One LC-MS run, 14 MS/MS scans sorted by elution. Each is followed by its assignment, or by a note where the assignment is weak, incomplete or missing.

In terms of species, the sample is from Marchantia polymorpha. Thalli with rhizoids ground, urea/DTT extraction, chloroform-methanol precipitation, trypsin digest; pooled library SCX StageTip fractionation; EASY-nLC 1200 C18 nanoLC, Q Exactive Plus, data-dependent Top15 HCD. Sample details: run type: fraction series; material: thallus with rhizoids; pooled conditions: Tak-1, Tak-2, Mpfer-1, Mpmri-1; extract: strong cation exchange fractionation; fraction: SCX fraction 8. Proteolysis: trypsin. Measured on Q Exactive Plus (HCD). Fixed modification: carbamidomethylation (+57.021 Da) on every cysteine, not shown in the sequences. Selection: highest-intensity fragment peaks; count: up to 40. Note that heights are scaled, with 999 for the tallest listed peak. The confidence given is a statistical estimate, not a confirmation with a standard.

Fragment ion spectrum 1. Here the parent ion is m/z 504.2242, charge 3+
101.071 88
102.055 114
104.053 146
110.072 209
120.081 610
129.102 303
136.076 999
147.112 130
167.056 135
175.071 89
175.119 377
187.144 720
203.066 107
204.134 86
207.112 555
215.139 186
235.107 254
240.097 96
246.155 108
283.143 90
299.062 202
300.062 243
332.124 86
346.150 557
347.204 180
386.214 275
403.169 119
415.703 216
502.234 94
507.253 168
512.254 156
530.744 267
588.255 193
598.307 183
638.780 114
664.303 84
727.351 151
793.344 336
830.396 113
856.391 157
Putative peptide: AYTN[Deamidated]GFEENHTAR - 90%
Observed mass: 1509.651 Da
Annotated peaks: imm(E) = 102.055, imm(H) = 110.072, imm(F) = 120.081, imm(Y) = 136.076, y1 = 175.119, a2 = 207.112, b2 = 235.107, y2 = 246.155, y3 = 347.204, y8++ = 502.234, y9++ = 530.744, y10++ = 588.255, y5 = 598.307, y11++ = 638.780, y6 = 727.351, y7 = 856.391

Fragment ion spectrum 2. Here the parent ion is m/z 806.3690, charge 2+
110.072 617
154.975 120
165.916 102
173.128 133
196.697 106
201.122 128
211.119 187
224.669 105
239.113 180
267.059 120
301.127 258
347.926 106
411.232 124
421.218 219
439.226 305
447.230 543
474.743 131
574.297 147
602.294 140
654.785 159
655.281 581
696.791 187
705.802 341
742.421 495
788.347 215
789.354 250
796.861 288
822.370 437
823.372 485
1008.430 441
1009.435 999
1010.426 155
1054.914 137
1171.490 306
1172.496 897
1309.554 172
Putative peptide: SLTHYGEPYDGNTR picked at isotope +2 - 90%
Observed mass: 1610.723 Da (M+2 peak)
Annotated peaks: imm(H) = 110.072, a2 = 173.128, b2 = 201.122, a4 = 411.232, b4-H2O = 421.218, b4 = 439.226, y4 = 447.230, a5 = 574.297, b5 = 602.294, y11++ = 654.785, y11++ iso1 = 655.281, y12-NH3++ = 696.791, b7 = 788.347, b7 iso1 = 789.354, p-NH3++ = 796.861, y7 = 822.370, y7 iso1 = 823.372, y9 = 1008.430, y9 iso1 = 1009.435, y10 = 1171.490, y10 iso1 = 1172.496

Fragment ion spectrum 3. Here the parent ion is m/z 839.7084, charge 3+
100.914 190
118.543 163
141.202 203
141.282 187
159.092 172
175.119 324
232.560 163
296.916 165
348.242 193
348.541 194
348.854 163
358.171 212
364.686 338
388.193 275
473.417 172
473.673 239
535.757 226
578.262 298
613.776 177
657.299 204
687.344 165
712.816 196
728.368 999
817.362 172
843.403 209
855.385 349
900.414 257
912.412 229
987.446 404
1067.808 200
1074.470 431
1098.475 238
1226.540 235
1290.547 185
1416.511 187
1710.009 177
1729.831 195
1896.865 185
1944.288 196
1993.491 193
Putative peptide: SGSRPSPGEGWGASESSGDPQQAER picked at isotope +1 - 99%
Observed mass: 2516.103 Da (M+1 peak)
Annotated peaks: imm(W) = 159.092, y1 = 175.119, y3-NH3 = 358.171, y6++ = 364.686, b4 = 388.193, b12++ = 578.262, b13++ = 613.776, b14++ = 657.299, b15-H2O++ = 712.816, y6 = 728.368, y7 = 843.403, b9 = 855.385, y8 = 900.414, b10 = 912.412, y9 = 987.446, y10 = 1074.470, b11 = 1098.475, b13 = 1226.540, y12 = 1290.547

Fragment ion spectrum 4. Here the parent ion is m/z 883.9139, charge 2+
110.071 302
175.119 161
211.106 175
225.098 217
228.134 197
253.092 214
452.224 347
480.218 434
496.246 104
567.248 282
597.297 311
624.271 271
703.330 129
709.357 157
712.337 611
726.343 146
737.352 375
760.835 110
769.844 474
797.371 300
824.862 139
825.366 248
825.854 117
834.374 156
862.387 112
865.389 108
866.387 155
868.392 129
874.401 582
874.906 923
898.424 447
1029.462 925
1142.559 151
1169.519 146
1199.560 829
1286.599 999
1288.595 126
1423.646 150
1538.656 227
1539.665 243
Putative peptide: VQDHSGIMTAETGTYR picked at isotope +1 - 99%
Observed mass: 1765.813 Da (M+1 peak)
Annotated peaks: imm(H) = 110.071, y1 = 175.119, b2-NH3 = 211.106, internal HS = 225.098, b2 = 228.134, internal DH = 253.092, a4 = 452.224, b4 = 480.218, y4 = 496.246, b5 = 567.248, y5 = 597.297, b6 = 624.271, y13-H2O++ = 703.330, a7 = 709.357, y13++ = 712.337, y6 = 726.343, b7 = 737.352, y14-H2O++ = 760.835, y14++ = 769.844, y7 = 797.371, y15-H2O++ = 824.862, y15-NH3++ = 825.366, b8 = 868.392, p-H2O++ = 874.401, p-NH3++ = 874.906, y8 = 898.424, y9 = 1029.462, y10 = 1142.559, b11 = 1169.519, y11 = 1199.560, y12 = 1286.599, y13 = 1423.646

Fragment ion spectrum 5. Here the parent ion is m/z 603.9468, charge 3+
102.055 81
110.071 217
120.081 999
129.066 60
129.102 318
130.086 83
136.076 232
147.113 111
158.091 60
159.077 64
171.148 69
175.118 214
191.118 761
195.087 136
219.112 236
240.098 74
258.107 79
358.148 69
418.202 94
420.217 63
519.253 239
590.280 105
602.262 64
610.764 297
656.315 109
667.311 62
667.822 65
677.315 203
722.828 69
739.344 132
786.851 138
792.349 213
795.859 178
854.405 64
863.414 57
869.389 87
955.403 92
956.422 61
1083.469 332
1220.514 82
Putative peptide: AFEQIHGAYDSATNER picked at isotope +1 - 99%
Observed mass: 1808.819 Da (M+1 peak)
Annotated peaks: imm(E) = 102.055, imm(H) = 110.071, imm(F) = 120.081, internal GA = 129.066, imm(Y) = 136.076, y1-NH3 = 158.091, internal SA = 159.077, y1 = 175.118, a2 = 191.118, internal HG = 195.087, b2 = 219.112, internal EQ-H2O = 240.098, internal EQ = 258.107, y3 = 418.202, y4 = 519.253, y5 = 590.280, y11-NH3++ = 602.262, y11++ = 610.764, y12++ = 667.311, y6 = 677.315, y13-NH3++ = 722.828, y14-H2O++ = 786.851, y7 = 792.349, y14++ = 795.859, b8 = 854.405, y15++ = 869.389, y8 = 955.403, y10 = 1083.469, y11 = 1220.514

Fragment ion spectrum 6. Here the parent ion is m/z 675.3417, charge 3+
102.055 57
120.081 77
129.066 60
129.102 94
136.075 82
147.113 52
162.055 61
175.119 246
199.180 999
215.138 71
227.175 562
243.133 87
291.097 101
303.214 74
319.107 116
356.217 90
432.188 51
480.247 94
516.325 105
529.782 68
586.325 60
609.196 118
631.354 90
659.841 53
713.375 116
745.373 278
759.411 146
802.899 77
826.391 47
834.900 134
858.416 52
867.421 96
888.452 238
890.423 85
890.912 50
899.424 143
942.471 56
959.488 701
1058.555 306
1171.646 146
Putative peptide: LLEYGNM[Dioxidation]LVAEQDNVKR - 80%
Observed mass: 2023.003 Da
Annotated peaks: imm(E) = 102.055, imm(Y) = 136.075, y1 = 175.119, a2 = 199.180, internal LE-CO = 215.138, b2 = 227.175, internal LE = 243.133, y2 = 303.214, b3 = 356.217, y8++ = 480.247, y4 = 516.325, y9++ = 529.782, y10++ = 586.325, y5 = 631.354, y6 = 759.411, y14-NH3++ = 826.391, y14++ = 834.900, y7 = 888.452, y15-H2O++ = 890.423, y15-NH3++ = 890.912, y15++ = 899.424, y8-NH3 = 942.471, y8 = 959.488, y9 = 1058.555, y10 = 1171.646

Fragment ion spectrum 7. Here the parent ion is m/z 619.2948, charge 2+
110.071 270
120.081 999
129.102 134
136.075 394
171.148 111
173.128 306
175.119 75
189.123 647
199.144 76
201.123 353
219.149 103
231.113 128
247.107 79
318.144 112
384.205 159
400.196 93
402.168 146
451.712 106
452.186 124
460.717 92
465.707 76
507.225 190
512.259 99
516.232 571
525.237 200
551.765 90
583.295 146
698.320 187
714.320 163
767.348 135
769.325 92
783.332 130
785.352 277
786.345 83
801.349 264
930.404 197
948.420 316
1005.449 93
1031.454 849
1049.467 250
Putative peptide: no confident match
Observed mass: 1236.575 Da

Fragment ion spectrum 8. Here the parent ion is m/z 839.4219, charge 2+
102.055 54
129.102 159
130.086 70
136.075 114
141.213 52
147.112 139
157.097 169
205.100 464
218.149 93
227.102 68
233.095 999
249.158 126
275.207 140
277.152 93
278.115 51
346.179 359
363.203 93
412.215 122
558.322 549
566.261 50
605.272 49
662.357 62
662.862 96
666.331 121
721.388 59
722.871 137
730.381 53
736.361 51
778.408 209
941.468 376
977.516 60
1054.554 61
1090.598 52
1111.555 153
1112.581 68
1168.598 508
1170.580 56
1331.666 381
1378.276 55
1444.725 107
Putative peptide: TMLYGGIYGYPADKK picked at isotope +1 - 99%
Observed mass: 1676.829 Da (M+1 peak)
Annotated peaks: y1-H2O = 129.102, y1-NH3 = 130.086, imm(Y) = 136.075, y1 = 147.112, a2 = 205.100, b2 = 233.095, internal LY-CO = 249.158, y2 = 275.207, internal LY = 277.152, b3 = 346.179, internal PADK = 412.215, y5 = 558.322, b5 = 566.261, b6-H2O = 605.272, y12++ = 666.331, y6 = 721.388, y13++ = 722.871, b7 = 736.361, y7 = 778.408, y8 = 941.468, y9 = 1054.554, y11 = 1168.598, y12 = 1331.666, y13 = 1444.725

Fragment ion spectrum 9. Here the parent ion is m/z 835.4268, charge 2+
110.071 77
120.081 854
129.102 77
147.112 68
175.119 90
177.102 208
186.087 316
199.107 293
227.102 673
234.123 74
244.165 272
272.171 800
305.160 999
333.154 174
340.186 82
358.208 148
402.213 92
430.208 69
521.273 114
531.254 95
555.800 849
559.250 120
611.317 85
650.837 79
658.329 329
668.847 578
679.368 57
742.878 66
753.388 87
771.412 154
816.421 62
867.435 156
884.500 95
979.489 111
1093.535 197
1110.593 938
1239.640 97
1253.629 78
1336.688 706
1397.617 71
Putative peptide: AGGFPEPELIHYNPK picked at isotope +1 - 99%
Observed mass: 1668.839 Da (M+1 peak)
Annotated peaks: imm(H) = 110.071, imm(F) = 120.081, y1-H2O = 129.102, y1 = 147.112, b3 = 186.087, internal PE-CO = 199.107, internal PE = 227.102, y2 = 244.165, a4 = 305.160, b4 = 333.154, internal PEL = 340.186, y3 = 358.208, a5 = 402.213, b5 = 430.208, y4 = 521.273, a6 = 531.254, y9++ = 555.800, b6 = 559.250, y10-H2O++ = 611.317, y5 = 658.329, y11++ = 668.847, internal PEPELI = 679.368, internal PELIHY = 753.388, y6 = 771.412, y7 = 884.500, y9 = 1110.593, y10 = 1239.640, y11 = 1336.688

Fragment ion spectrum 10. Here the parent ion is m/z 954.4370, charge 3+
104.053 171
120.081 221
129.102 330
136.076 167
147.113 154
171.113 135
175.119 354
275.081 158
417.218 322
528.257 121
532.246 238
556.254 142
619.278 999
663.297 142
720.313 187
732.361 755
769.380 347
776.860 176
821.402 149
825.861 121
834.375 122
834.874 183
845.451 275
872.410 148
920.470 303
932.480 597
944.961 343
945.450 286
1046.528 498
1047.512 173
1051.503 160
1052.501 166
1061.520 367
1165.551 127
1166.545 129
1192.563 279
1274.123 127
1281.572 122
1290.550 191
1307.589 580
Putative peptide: VAM[Oxidation]THPPAVMNCNIDMESLISDQNR picked at isotope +2 - 85%; VAMTH[Oxidation]PPAVMNCNIDMESLISDQNR picked at isotope +2 - 15%
Positional isomers that this scan does not fully resolve.
Observed mass: 2860.289 Da (M+2 peak)
Annotated peaks (first sequence): imm(M) = 104.053, b2 = 171.113, y1 = 175.119, internal NC = 275.081, y3 = 417.218, a5 = 528.257, y4 = 532.246, b5 = 556.254, y5 = 619.278, b12++ = 663.297, b13++ = 720.313, y6 = 732.361, b14++ = 776.860, b8 = 821.402, b15-NH3++ = 825.861, b15++ = 834.375, b15++ iso1 = 834.874, y7 = 845.451, b9 = 920.470, y8 = 932.480, b10 = 1051.503, b10 iso1 = 1052.501, y9 = 1061.520, b11 = 1165.551, b11 iso1 = 1166.545, y10 = 1192.563, y11-NH3 = 1290.550, y11 = 1307.589

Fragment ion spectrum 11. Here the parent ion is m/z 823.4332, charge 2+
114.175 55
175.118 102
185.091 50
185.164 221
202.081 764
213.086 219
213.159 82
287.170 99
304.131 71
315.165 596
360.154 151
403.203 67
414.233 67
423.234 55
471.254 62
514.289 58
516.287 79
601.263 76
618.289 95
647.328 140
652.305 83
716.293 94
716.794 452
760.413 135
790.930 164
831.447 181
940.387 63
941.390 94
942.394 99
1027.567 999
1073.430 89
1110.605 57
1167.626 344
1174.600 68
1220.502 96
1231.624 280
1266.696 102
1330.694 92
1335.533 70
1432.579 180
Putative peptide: SNIVGM[Oxidation]PVALMLNNR picked at isotope +1 - 99%
Observed mass: 1644.852 Da (M+1 peak)
Annotated peaks: y1 = 175.118, internal IV-CO = 185.164, b2 = 202.081, internal IV = 213.159, a3 = 287.170, internal VGM[Oxidation] = 304.131, b3 = 315.165, y3 = 403.203, b4 = 414.233, b5 = 471.254, y9++ = 514.289, y4 = 516.287, b6-NH3 = 601.263, b6 = 618.289, y5 = 647.328, y6 = 760.413, p-CH4SO++ = 790.930, y7 = 831.447, y9 = 1027.567, y10-CH4SO = 1110.605, y11-CH4SO = 1167.626, y10 = 1174.600, y11 = 1231.624, y12-CH4SO = 1266.696, y12 = 1330.694

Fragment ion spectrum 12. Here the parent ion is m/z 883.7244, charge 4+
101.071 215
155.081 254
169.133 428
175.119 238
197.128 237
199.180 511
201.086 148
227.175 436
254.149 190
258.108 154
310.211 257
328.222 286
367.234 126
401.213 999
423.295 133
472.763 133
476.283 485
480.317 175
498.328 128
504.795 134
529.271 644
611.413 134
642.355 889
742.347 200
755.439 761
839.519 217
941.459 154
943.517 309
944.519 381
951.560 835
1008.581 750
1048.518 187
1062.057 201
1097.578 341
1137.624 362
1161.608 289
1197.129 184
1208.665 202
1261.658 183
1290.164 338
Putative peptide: LLTLGLIDPHDSISHPAGVADAQAEGPVLLQPER picked at isotope +2 - 90%
Observed mass: 3530.868 Da (M+2 peak)
Annotated peaks: imm(Q) = 101.071, internal GP = 155.081, internal PV-CO = 169.133, y1 = 175.119, internal PV = 197.128, a2 = 199.180, internal AE = 201.086, b2 = 227.175, internal GPV = 254.149, internal ADA = 258.108, b3-H2O = 310.211, b3 = 328.222, internal GPVL = 367.234, y3 = 401.213, b4-H2O = 423.295, y8++ = 476.283, b5-H2O = 480.317, b5 = 498.328, y9++ = 504.795, y4 = 529.271, b6 = 611.413, y5 = 642.355, y6 = 755.439, b8 = 839.519, y8 = 951.560, y9 = 1008.581, b21++ = 1062.057, b22++ = 1097.578, y10 = 1137.624, b23++ = 1161.608, b24++ = 1197.129, y11 = 1208.665, b26++ = 1290.164

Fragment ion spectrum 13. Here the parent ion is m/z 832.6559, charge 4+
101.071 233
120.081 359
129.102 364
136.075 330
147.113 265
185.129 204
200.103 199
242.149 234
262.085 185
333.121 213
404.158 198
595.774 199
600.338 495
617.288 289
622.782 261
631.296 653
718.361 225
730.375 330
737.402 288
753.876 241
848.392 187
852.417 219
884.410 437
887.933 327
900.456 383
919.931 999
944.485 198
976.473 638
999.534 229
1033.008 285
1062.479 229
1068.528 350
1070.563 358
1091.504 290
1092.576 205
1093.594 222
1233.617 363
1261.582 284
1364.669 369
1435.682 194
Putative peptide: DKATSNICTAQALLANM[Oxidation]AAMYAVYHGPEGLK picked at isotope +2 - 99%
Observed mass: 3326.594 Da (M+2 peak)
Annotated peaks: imm(Q) = 101.071, y1-H2O = 129.102, imm(Y) = 136.075, y1 = 147.113, internal AL = 185.129, internal AQ = 200.103, internal CT = 262.085, internal CTA = 333.121, internal ANM[Oxidation]A = 404.158, b11++ = 595.774, y6 = 600.338, b6 = 617.288, b12-NH3++ = 622.782, b12++ = 631.296, y13++ = 718.361, b7 = 730.375, y7 = 737.402, y14++ = 753.876, y16-CH4SO++ = 852.417, y16++ = 884.410, y17-CH4SO++ = 887.933, y8 = 900.456, y17++ = 919.931, y18++ = 976.473, y9 = 999.534, y19++ = 1033.008, b10 = 1062.479, y20++ = 1068.528, y10 = 1070.563, y11 = 1233.617, b12 = 1261.582, y12 = 1364.669, y13 = 1435.682

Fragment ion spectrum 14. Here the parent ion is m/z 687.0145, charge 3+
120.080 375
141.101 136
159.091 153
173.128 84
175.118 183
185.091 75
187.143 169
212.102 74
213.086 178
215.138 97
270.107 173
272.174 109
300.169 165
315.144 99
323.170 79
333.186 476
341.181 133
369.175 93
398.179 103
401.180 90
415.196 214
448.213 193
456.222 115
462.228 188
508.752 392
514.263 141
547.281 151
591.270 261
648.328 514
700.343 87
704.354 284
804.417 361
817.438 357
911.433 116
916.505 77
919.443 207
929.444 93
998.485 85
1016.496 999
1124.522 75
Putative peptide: LWDVWQTLPDGVTVDGTR picked at isotope +1 - 99%
Observed mass: 2058.022 Da (M+1 peak)
Annotated peaks: imm(W) = 159.091, y1 = 175.118, internal PD-CO = 185.091, internal TL-CO = 187.143, internal PD = 213.086, internal TL = 215.138, internal PDG = 270.107, a2 = 272.174, b2 = 300.169, internal WQ = 315.144, y3 = 333.186, internal PDGV = 369.175, internal WDV = 401.180, b3 = 415.196, y4 = 448.213, y10++ = 508.752, b4 = 514.263, y5 = 547.281, y6 = 648.328, b5 = 700.343, y8 = 804.417, b7-H2O = 911.433, y9 = 919.443, b7 = 929.444, y10-H2O = 998.485, y10 = 1016.496